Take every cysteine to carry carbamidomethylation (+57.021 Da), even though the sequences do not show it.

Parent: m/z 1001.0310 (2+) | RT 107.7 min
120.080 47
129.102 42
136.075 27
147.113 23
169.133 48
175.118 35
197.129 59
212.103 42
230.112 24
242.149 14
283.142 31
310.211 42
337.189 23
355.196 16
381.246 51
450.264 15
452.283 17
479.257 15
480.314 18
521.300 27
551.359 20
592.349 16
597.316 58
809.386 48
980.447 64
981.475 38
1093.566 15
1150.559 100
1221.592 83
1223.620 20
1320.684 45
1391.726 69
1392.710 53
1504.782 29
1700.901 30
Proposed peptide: AASAPVIAVAGLGNPDQFFR [99%]
Elemental formula: C91H141N25O26; Error: -0.3 ppm; Bonds covered: 10 of 19; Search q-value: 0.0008; Protein match: Dipeptidyl peptidase 2 (Dpp7, Q9EPB1); Neutral mass: 2000.047 Da; Specificity: one end was not made by the enzyme; Residues the ladder does not order: A1-S3, P5-V6, I7-A8, G11-L12, G13-N14, P15-D16, Q17-F19
Fragment ions:
120.080 47 Imm-F
129.102 42 n/a
136.075 27 n/a
147.113 23 n/a
169.133 48 internal PV-CO
175.118 35 y1
197.129 59 internal PV
212.103 42 b3-H2O
230.112 24 b3
242.149 14 internal AVA
283.142 31 b4-H2O
310.211 42 internal PVI
337.189 23 n/a
355.196 16 internal SAPV
381.246 51 internal APVI
450.264 15 n/a
452.283 17 n/a
479.257 15 b6-H2O
480.314 18 internal PVIAV
521.300 27 n/a
551.359 20 n/a
592.349 16 b7-H2O
597.316 58 y4
809.386 48 y6
980.447 64 y8
981.475 38 n/a
1093.566 15 n/a
1150.559 100 y10
1221.592 83 y11
1223.620 20 n/a
1320.684 45 y12
1391.726 69 n/a
1392.710 53 n/a
1504.782 29 y14
1700.901 30 y16

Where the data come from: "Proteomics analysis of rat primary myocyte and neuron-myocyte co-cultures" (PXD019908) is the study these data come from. The sample material stems from Rattus norvegicus. The enzyme used for digestion was trypsin. The experiment used Q Exactive as its mass spectrometer.